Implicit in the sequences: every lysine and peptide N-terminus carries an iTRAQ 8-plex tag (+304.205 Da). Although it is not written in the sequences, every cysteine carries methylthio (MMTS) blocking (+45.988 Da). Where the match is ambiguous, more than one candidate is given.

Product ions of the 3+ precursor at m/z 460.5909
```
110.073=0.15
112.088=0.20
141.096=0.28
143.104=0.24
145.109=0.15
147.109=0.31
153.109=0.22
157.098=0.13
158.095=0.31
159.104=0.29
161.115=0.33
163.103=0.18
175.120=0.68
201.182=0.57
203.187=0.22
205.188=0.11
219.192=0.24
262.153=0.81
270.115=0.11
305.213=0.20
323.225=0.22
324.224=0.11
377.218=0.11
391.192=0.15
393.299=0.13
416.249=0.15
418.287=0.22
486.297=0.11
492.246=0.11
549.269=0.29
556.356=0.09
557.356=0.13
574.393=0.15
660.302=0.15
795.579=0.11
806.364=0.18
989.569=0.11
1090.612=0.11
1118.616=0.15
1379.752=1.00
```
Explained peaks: {"175.120": "y1", "262.153": "y2", "391.192": "y3", "492.246": "y4", "549.269": "y5", "806.364": "y7", "574.393": "b2", "416.249": "b4++", "989.569": "b6", "1118.616": "b7", "158.095": "y1-NH3", "660.302": "y6-NH3", "1090.612": "a7", "1379.752": "parent", "112.088": "R-NH3 immonium", "305.213": "whole tag"}
Sequences that fit:
- LREQGTESR (confidence 0.99)
Mods: only the fixed ones
Mass error: +2.7 ppm
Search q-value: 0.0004
From protein: Lamina-associated polypeptide 2, isoform alpha (TMPO, P42166)
Organism: Homo sapiens
Order taken from the database: L1-R2, E3-Q4

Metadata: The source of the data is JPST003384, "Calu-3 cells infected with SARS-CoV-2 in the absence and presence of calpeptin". Sample species: Homo sapiens. Recorded for this sample: strain: Calu-3; material: cells. Proteins were proteolysed with trypsin. Acquisition instrument: TripleTOF 5600.